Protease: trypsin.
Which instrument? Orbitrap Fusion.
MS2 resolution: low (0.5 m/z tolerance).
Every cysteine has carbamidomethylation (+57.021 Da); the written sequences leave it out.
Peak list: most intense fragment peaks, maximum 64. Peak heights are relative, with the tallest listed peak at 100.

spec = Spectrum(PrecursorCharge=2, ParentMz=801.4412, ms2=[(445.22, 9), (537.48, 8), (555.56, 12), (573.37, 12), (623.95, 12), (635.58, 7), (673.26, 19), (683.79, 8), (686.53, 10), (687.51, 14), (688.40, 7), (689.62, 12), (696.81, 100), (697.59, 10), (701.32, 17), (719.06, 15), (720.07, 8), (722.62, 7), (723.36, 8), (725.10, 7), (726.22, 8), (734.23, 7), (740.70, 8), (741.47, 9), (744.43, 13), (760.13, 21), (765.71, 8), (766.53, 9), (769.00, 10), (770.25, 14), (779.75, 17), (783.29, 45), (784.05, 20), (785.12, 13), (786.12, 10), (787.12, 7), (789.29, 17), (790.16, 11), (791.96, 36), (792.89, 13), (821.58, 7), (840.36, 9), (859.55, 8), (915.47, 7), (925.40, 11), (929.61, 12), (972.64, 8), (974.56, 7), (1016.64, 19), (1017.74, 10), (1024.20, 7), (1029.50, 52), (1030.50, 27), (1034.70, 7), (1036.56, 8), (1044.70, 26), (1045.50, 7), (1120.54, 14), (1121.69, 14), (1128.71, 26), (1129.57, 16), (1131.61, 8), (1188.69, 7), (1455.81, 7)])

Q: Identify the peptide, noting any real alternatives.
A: ATSTLVGDLAEVNALK
Certainty: 0.99

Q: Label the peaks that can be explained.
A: 445.22 (y4), 673.26 (y6), 744.43 (y7), 972.64 (y9), 1029.50 (y10), 1128.71 (y11), 573.37 (b6), 929.61 (b10), 1455.81 (b15), 840.36 (b9-H2O or y8-NH3), 791.96 (p-H2O++), 1030.50 (y10 M+1), 1129.57 (y11 M+1)

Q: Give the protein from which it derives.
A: 3-oxoacyl-[acyl-carrier-protein] synthase I, chloroplastic (KP509_22G047800, A0A8T2S7H5), residues 367 to 382.

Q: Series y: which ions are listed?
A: y4, y6, y7, y9, y10 and y11.

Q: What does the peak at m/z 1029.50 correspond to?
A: The ion y10 gives the peak at m/z 1029.50; it corresponds to the last 10 residues (GDLAEVNALK), charge 1+.

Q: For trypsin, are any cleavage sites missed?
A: The peptide contains none.